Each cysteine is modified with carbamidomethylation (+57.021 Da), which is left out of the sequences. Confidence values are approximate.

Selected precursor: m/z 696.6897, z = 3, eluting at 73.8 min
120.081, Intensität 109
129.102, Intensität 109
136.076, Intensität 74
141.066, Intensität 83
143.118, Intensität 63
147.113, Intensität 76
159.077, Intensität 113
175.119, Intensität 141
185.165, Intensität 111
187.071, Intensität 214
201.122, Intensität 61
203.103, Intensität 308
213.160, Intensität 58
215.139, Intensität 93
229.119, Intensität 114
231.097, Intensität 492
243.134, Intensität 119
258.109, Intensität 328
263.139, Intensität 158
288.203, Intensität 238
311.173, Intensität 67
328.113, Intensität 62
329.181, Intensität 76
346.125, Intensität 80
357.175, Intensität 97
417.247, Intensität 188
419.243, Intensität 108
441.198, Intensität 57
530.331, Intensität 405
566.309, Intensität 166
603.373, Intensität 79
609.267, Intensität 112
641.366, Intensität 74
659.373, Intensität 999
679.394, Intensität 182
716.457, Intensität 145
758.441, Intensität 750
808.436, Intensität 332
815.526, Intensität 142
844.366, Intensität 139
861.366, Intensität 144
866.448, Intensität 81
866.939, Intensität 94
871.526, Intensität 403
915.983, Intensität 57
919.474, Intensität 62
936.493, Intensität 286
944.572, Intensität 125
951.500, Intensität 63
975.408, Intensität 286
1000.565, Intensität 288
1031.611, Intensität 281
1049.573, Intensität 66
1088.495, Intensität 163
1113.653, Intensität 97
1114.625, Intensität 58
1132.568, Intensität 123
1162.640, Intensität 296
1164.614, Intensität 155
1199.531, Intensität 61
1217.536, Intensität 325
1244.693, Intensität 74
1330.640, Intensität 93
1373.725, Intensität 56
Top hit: ADAVDDKEMLELVELEIR
Reliability: 99%
Close rivals: -
Modifications: none; Calculated mass: 2087.0456 Da; Precursor mass error: +0.8 ppm; Bonds covered: 14 of 17; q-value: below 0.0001; Neutral mass: 2087.047 Da
Ions assigned: 159.077 [a2], 175.119 [y1], 185.165 [internal-LV-CO], 187.071 [b2], 201.122 [internal-VE-CO], 213.160 [internal-LV], 215.139 [internal-LE-CO], 229.119 [internal-VE], 243.134 [internal-LE], 258.109 [b3], 288.203 [y2], 329.181 [a4], 357.175 [b4], 417.247 [y3], 530.331 [y4], 609.267 [b11^2], 641.366 [y5-H2O], 659.373 [y5], 758.441 [y6], 844.366 [b8], 866.448 [y14^2], 871.526 [y7], 915.983 [y15^2], 951.500 [y16^2], 975.408 [b9], 1000.565 [y8], 1088.495 [b10], 1113.653 [y9], 1199.531 [b11-H2O], 1217.536 [b11], 1244.693 [y10], 1373.725 [y11]

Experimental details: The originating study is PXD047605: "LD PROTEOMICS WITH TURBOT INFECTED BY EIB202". The sample derives from Scophthalmus maximus. Sample details: material: liver lipid droplets; time: 48 hours post-injection; treatment: PBS injection (control). For digestion, trypsin was used. Instrument: Q Exactive HF; fragmentation: HCD.